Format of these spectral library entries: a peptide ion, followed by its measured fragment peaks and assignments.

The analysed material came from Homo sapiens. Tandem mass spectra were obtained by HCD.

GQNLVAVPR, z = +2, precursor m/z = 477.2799
m=129.066 i=4.93
m=141.066 i=2.58
m=152.034 i=5.09
m=158.092 i=1.37 = a(2)
m=169.061 i=19.08 = b(2)-NH3
m=175.119 i=4.29 = y(1)
m=186.087 i=35.23 = b(2)
m=200.139 i=8.86 = internal NL-CO
m=226.082 i=1.77
m=228.134 i=8.52 = internal NL
m=230.150 i=1.48
m=240.135 i=1.45
m=254.151 i=2.02
m=255.145 i=7.49 = y(2)-NH3
m=265.094 i=2.17
m=266.077 i=1.72
m=272.137 i=1.42 = a(3)
m=272.172 i=30.44 = y(2)
m=282.181 i=2.32
m=283.103 i=7.91 = b(3)-NH3
m=285.155 i=1.58
m=294.148 i=4.48
m=300.130 i=23.28 = b(3)
m=310.176 i=3.36
m=327.203 i=6.98 = internal NLV
m=339.166 i=1.28
m=351.165 i=1.28
m=368.193 i=6.63
m=371.240 i=17.75 = y(3)
m=378.176 i=2.65
m=379.160 i=1.59
m=385.219 i=12.16 = a(4)
m=393.214 i=2.32
m=396.188 i=6.23 = b(4)-NH3
m=398.239 i=1.57 = internal NLVA
m=413.214 i=13.65 = b(4)
m=421.208 i=2.02
m=432.211 i=2.47
m=442.277 i=85.01 = y(4)
m=450.236 i=4.40
m=467.262 i=8.55
m=484.293 i=2.41
m=495.256 i=4.63 = b(5)-NH3
m=496.204 i=4.12
m=512.283 i=4.74 = b(5)
m=534.230 i=6.09
m=538.300 i=2.06
m=541.346 i=100.00 = y(5)
m=543.244 i=2.26
m=549.267 i=1.65
m=566.288 i=1.66 = b(6)-NH3
m=583.318 i=1.87 = b(6)
m=605.268 i=13.67
m=607.249 i=3.35
m=624.267 i=2.67
m=654.430 i=20.83 = y(6)
m=659.338 i=2.57
m=665.361 i=2.12 = b(7)-NH3
m=676.344 i=2.78
m=682.389 i=1.27 = b(7)
m=704.337 i=14.47
m=723.335 i=3.07
m=751.445 i=2.97 = y(7)-NH3
m=768.473 i=50.15 = y(7)
ID confidence: 99%

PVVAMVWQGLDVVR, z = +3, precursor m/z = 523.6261
m=120.081 i=2.89
m=129.102 i=2.75
m=130.065 i=14.28
m=132.081 i=4.71
m=143.118 i=3.36 = internal VA-CO
m=158.093 i=2.07 = y(1)-NH3
m=159.092 i=72.51 = imm. W
m=169.134 i=12.31 = a(2)
m=170.060 i=11.90
m=171.113 i=3.36 = internal VA
m=175.119 i=13.05 = y(1)
m=187.087 i=17.91
m=197.129 i=16.56 = b(2)
m=204.113 i=4.69
m=214.156 i=2.19
m=221.129 i=4.46
m=227.103 i=3.77
m=248.161 i=4.01
m=249.124 i=2.73
m=257.133 i=2.29
m=257.161 i=4.28 = y(2)-NH3
m=274.187 i=6.77 = y(2)
m=286.140 i=2.16 = internal GLD
m=296.197 i=19.46 = b(3)
m=298.118 i=10.60
m=301.060 i=6.44
m=302.059 i=3.07
m=302.154 i=8.20 = internal VAM
m=303.058 i=3.09
m=315.145 i=7.54 = internal WQ
m=331.102 i=4.98
m=339.239 i=3.72 = a(4)
m=356.146 i=7.79
m=356.198 i=2.48
m=361.246 i=3.52
m=367.234 i=36.35 = b(4)
m=373.258 i=20.89 = y(3)
m=384.722 i=10.75 = y(7)-H2O++
m=392.215 i=3.18
m=397.172 i=2.58
m=399.208 i=5.51
m=401.223 i=5.66 = internal VVAM
m=422.278 i=6.52
m=466.304 i=3.51
m=469.741 i=6.05
m=470.285 i=8.50
m=477.824 i=6.06
m=488.284 i=26.37 = y(4)
m=495.835 i=38.09
m=498.275 i=48.02 = b(5)
m=521.344 i=2.38
m=569.351 i=5.23 = a(6)
m=597.345 i=29.13 = b(6)
m=601.368 i=12.02 = y(5)
m=658.389 i=100.00 = y(6)
m=675.294 i=2.07
m=768.434 i=5.65 = y(7)-H2O
m=769.421 i=30.88 = y(7)-NH3
m=777.419 i=4.19
m=778.421 i=5.37
m=783.426 i=2.69 = b(7)
m=786.448 i=22.71 = y(7)
m=938.490 i=2.01
m=972.530 i=7.70 = y(8)
ID confidence: 99%

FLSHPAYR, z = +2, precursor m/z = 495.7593
m=110.071 i=14.28 = imm. H
m=120.081 i=40.06 = imm. F
m=130.086 i=8.66
m=136.075 i=5.53 = imm. Y
m=157.097 i=5.32
m=167.081 i=2.52
m=175.107 i=4.95
m=175.118 i=12.27 = y(1)
m=179.092 i=3.76
m=185.091 i=4.06
m=197.103 i=6.80 = internal SH-CO
m=203.102 i=4.56
m=207.087 i=2.28 = internal SH-H2O
m=208.071 i=2.77
m=212.117 i=3.08
m=225.098 i=16.97 = internal SH
m=233.164 i=29.98 = a(2)
m=261.159 i=8.94 = b(2)
m=313.162 i=2.76
m=321.154 i=2.66 = y(2)-NH3
m=322.168 i=11.92 = y(5)++
m=325.201 i=2.12
m=330.144 i=7.01
m=338.181 i=4.12 = y(2)
m=348.154 i=7.19
m=356.678 i=3.11 = y(6)-H2O++
m=365.684 i=11.83 = y(6)++
m=366.180 i=4.79
m=405.208 i=12.82
m=409.218 i=3.34 = y(3)
m=419.231 i=3.24
m=420.221 i=2.32
m=422.226 i=7.93 = y(7)++
m=439.243 i=2.91
m=447.224 i=3.66
m=457.255 i=6.47 = a(4)
m=467.238 i=3.74 = b(4)-H2O
m=477.241 i=13.56
m=485.250 i=3.27 = b(4)
m=486.754 i=2.94 = parent-H2O++
m=489.244 i=7.53 = y(4)-NH3
m=490.255 i=2.13
m=506.271 i=100.00 = y(4)
m=514.229 i=2.39
m=518.259 i=2.93
m=520.234 i=11.80
m=532.238 i=2.08
m=576.309 i=4.62
m=581.266 i=3.74
m=621.282 i=19.41
m=643.329 i=14.95 = y(5)
m=684.333 i=2.20
m=694.350 i=3.76
m=712.348 i=3.18 = y(6)-H2O
m=713.339 i=2.19 = y(6)-NH3
m=730.360 i=58.84 = y(6)
m=750.338 i=2.89
m=768.349 i=13.16
m=793.417 i=3.88
m=794.421 i=3.90
m=821.374 i=4.52
m=839.386 i=11.46
m=843.443 i=5.25 = y(7)
m=938.454 i=3.00
ID confidence: 99%

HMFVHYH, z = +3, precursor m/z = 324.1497
m=101.072 i=2.74
m=104.053 i=11.68 = imm. M
m=110.072 i=100.00 = imm. H
m=112.087 i=3.15
m=115.051 i=3.11
m=120.081 i=25.88 = imm. F
m=129.103 i=10.73
m=130.087 i=3.74
m=131.081 i=3.60
m=133.128 i=3.77
m=134.111 i=3.48
m=136.076 i=9.45 = imm. Y
m=141.102 i=2.78
m=143.082 i=6.73
m=147.113 i=5.76
m=151.138 i=4.76
m=156.077 i=27.64 = y(1)
m=167.016 i=2.81
m=173.129 i=4.56
m=175.119 i=12.25
m=191.085 i=4.07
m=191.118 i=3.01
m=193.110 i=7.21
m=193.138 i=6.57
m=199.157 i=3.67
m=226.894 i=27.69
m=228.603 i=14.17 = y(3)++
m=234.178 i=11.55
m=237.095 i=42.24
m=244.129 i=3.41
m=251.122 i=6.33
m=252.872 i=6.08
m=254.889 i=16.94
m=264.874 i=3.40
m=269.107 i=20.95 = b(2)
m=273.135 i=12.61
m=279.029 i=2.70
m=281.051 i=3.41
m=282.884 i=13.83
m=288.203 i=6.32
m=293.454 i=2.72
m=301.130 i=24.02 = y(2)-H2O
m=308.815 i=7.72
m=312.675 i=3.07
m=319.140 i=20.63 = y(2)
m=359.240 i=6.52
m=378.192 i=3.32
m=384.201 i=2.68 = internal FVH
m=385.254 i=2.93
m=388.223 i=3.27
m=389.209 i=3.64
m=398.165 i=26.56 = b(3)-H2O
m=416.175 i=21.30 = b(3)
m=417.185 i=7.46
m=451.771 i=12.65
m=456.200 i=11.71 = y(3)
m=514.259 i=3.19
m=515.245 i=7.20 = b(4)
m=516.241 i=2.62
m=555.265 i=4.66 = y(4)
m=624.347 i=8.49
m=639.319 i=5.25
m=702.334 i=3.42 = y(5)
m=752.407 i=3.89
ID confidence: 99%

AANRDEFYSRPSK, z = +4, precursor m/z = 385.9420
m=115.086 i=45.63 = a(2)
m=120.081 i=79.98 = imm. F
m=129.102 i=25.49 = y(1)-H2O
m=130.086 i=12.66 = y(1)-NH3
m=136.075 i=85.99 = imm. Y
m=143.081 i=17.77 = b(2)
m=147.112 i=16.98 = y(1)
m=167.055 i=6.85
m=221.083 i=5.53
m=225.042 i=47.53
m=226.042 i=6.22
m=237.989 i=17.11
m=239.094 i=40.62
m=241.986 i=17.61
m=257.963 i=7.09
m=281.979 i=22.95
m=282.959 i=67.58
m=283.142 i=6.24
m=287.667 i=6.60 = y(5)++
m=295.102 i=27.64
m=299.060 i=18.96
m=313.113 i=11.27
m=325.989 i=17.36
m=331.195 i=14.31 = y(3)
m=344.163 i=5.43
m=344.993 i=6.16
m=353.167 i=14.42
m=357.963 i=10.33
m=369.199 i=37.23 = y(6)++
m=375.972 i=13.18
m=442.732 i=15.52 = y(7)++
m=446.233 i=14.14
m=457.213 i=14.16 = internal ANRD
m=460.890 i=13.59
m=466.895 i=85.06 = y(11)+++
m=484.570 i=10.57
m=484.898 i=12.93
m=487.224 i=6.67
m=487.293 i=12.46 = y(4)
m=490.574 i=79.44 = y(12)+++
m=515.217 i=51.95 = internal NRDE
m=534.743 i=11.32
m=556.318 i=15.42 = y(5)-H2O
m=557.310 i=12.70
m=558.260 i=5.69
m=570.265 i=6.44
m=574.329 i=100.00 = y(5)
m=586.257 i=53.66
m=609.298 i=15.36
m=612.787 i=5.57
m=626.785 i=12.14
m=635.796 i=12.54
m=636.292 i=16.22
m=657.291 i=5.65 = b(6)
m=662.292 i=51.95
m=662.803 i=9.84
m=671.308 i=21.00
m=691.326 i=5.62 = y(11)-NH3++
m=699.838 i=5.76 = y(11)++
m=719.381 i=6.88 = y(6)-H2O
m=720.357 i=6.96 = y(6)-NH3
m=733.325 i=25.44
m=737.391 i=66.80 = y(6)
m=884.450 i=6.34 = y(7)
ID confidence: 99%